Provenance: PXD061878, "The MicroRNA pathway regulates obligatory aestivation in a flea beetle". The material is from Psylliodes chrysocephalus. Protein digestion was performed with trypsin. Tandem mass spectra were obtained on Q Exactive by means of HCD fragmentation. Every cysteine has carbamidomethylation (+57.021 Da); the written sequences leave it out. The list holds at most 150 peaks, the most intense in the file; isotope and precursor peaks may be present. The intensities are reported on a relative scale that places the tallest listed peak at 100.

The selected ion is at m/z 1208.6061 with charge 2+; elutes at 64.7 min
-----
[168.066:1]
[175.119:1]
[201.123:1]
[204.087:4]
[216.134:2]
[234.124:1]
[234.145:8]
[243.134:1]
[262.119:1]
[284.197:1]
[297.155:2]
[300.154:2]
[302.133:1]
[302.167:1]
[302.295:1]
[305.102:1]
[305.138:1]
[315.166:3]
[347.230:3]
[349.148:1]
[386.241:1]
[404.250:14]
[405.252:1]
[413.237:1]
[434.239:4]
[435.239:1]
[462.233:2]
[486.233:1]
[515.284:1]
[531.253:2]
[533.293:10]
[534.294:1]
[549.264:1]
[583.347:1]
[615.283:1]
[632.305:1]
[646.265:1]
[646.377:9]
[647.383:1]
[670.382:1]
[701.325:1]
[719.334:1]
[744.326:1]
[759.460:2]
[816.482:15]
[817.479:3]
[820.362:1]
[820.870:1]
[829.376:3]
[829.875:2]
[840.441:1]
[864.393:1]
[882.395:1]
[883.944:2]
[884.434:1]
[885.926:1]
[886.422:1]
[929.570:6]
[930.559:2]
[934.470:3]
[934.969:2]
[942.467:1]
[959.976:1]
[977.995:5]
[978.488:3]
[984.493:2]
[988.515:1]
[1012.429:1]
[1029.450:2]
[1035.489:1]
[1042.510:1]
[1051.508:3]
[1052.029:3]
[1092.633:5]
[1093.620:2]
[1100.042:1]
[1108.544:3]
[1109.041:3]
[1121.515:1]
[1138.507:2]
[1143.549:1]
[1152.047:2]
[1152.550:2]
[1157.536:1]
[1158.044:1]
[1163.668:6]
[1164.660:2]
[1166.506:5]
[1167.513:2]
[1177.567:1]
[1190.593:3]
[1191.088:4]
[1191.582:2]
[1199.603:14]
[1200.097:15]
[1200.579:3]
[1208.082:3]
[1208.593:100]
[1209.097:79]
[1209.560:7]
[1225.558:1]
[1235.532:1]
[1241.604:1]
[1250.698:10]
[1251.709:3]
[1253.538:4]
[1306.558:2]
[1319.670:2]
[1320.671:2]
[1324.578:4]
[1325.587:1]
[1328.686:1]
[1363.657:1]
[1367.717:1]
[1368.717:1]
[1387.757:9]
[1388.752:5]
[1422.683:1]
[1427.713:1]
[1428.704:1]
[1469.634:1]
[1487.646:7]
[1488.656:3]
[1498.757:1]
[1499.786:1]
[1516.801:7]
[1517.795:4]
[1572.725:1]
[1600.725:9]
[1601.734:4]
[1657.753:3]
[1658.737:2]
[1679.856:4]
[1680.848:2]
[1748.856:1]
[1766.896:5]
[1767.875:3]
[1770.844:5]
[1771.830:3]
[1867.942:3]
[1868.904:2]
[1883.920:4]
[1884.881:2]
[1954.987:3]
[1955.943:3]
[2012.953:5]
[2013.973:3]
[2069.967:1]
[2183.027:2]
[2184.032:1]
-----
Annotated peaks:
  234.145 y2 +SK
  347.230 y3 +L
  404.250 y4 +G
  533.293 y5 +E
  646.377 y6 +L
  759.460 y7 +L
  816.482 y8 +G
  929.570 y9 +I
  1092.633 y10 +Y
  1163.668 y11 +A
  1250.698 y12 +S
  1387.757 y13 +H
  1516.801 y14 +E
  1679.856 y15 +Y
  840.441 y15++
  1766.896 y16 +S
  883.944 y16++
  1867.942 y17 +T
  934.470 y17++
  1954.987 y18 +S
  977.995 y18++
  1051.508 y19++ +F
  1108.544 y20++ +N
  1152.047 y21++ +S
  201.123 b2 +LS
  315.166 b3 +N
  462.233 b4 +F
  549.264 b5 +S
  1029.450 b9
  1166.506 b10 +H
  1253.538 b11 +S
  1324.578 b12 +A
  1487.646 b13 +Y
  744.326 b13++
  1600.725 b14 +I
  1657.753 b15 +G
  829.376 b15++
  1770.844 b16 +L
  885.926 b16++
  1883.920 b17 +L
  942.467 b17++
  2012.953 b18 +E
  2069.967 b19 +G
  1035.489 b19++
  2183.027 b20 +L
  216.134 y2-H2O
  386.241 y4-H2O
  515.284 y5-H2O
  1499.786 y14-NH3
  1748.856 y16-H2O
  1042.510 y19-H2O++
  1100.042 y20-NH3++
  1143.549 y21-NH3++
  297.155 b3-H2O
  531.253 b5-H2O
  632.305 b6-H2O
  719.334 b7-H2O
  882.395 b8-H2O
  1012.429 b9-NH3
  1235.532 b11-H2O
  1306.558 b12-H2O
  1469.634 b13-H2O
  820.362 b15-H2O++
  820.870 b15-NH3++
  434.239 a4
  1572.725 a14
  1199.603 p-H2O++
  234.124 internal NF-CO
  243.134 internal LE
  262.119 internal NF
  284.197 internal IGL
  300.154 internal LEG
  349.148 internal SNF
  413.237 internal GLLE
  405.252 y4 13C
  435.239 a4 13C
  534.294 y5 13C
  647.383 y6 13C
  817.479 y8 13C
  829.875 b15++ 13C
  886.422 b16++ 13C
  934.969 y17++ 13C
  1109.041 y20++ 13C
  1152.550 y21++ 13C
  1167.513 b10 13C
  1200.097 p-H2O++ 13C
  1251.709 y12 13C
  1325.587 b12 13C
  1388.752 y13 13C
  1488.656 b13 13C
  1517.795 y14 13C
  1601.734 b14 13C
  1680.848 y15 13C
  2184.032 b20 13C
Top candidate: LSNFSTSYEHSAYIGLLEGLSK
Match confidence: almost certain
Alternatives: n/a
Chemical formula: C109H166N26O36
Monoisotopic mass: 2415.1958 Da
Error: +0.8 ppm
Intensity explained: 53%
Bond coverage: 20 of 21
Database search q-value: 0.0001
Protein match: Complement component 1 Q subcomponent-binding protein, mitochondrial (PSYICH_LOCUS7990, A0A9P0CRZ9)
Residues: 240-261
Protein's organism: Psylliodes chrysocephalus